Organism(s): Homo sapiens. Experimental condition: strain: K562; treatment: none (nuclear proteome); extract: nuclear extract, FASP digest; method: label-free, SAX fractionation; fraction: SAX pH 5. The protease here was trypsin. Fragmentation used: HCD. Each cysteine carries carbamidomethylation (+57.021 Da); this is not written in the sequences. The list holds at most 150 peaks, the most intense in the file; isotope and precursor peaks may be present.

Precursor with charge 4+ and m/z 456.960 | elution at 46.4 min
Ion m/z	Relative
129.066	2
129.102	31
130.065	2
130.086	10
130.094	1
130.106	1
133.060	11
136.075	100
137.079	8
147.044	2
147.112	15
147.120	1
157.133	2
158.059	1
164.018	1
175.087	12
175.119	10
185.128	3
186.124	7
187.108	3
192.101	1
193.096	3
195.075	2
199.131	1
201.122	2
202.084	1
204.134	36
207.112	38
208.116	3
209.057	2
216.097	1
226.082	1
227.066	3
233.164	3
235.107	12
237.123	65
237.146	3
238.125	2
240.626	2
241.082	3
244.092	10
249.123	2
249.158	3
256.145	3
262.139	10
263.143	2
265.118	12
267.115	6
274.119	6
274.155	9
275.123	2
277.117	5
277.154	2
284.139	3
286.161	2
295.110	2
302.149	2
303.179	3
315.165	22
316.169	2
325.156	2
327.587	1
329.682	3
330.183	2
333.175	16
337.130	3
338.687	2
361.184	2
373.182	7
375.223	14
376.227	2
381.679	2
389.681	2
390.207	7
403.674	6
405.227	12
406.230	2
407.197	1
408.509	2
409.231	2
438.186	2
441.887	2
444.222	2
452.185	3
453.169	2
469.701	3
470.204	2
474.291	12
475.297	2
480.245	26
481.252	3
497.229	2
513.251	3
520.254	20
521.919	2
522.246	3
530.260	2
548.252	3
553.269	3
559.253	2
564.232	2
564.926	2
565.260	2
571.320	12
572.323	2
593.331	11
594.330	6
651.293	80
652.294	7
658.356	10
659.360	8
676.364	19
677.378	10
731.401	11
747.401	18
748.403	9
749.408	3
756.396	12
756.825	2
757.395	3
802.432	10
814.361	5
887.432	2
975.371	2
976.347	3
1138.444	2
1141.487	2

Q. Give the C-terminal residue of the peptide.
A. Lysine, K.

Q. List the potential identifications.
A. DQEEGKNHMYLFEGK, very high

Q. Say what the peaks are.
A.
* 129.102 = y1-H2O
* 130.086 = y1-NH3
* 136.075 = Imm-Y
* 137.079 = Imm-Y isotope
* 147.112 = y1
* 186.124 = y2-H2O
* 187.108 = y2-NH3
* 204.134 = y2
* 216.097 = a2
* 226.082 = b2-H2O
* 227.066 = b2-NH3
* 240.626 = y4^2+
* 244.092 = b2
* 315.165 = y3-H2O
* 316.169 = y3-H2O isotope
* 333.175 = y3
* 441.887 = y11^3+
* 444.222 = y7^2+
* 469.701 = b8^2+
* 470.204 = b8^2+ isotope
* 480.245 = y4
* 481.252 = y4 isotope
* 553.269 = internal-YLFE
* 593.331 = y5
* 594.330 = y5 isotope
* 756.396 = y6
* 757.395 = y6 isotope
* 887.432 = y7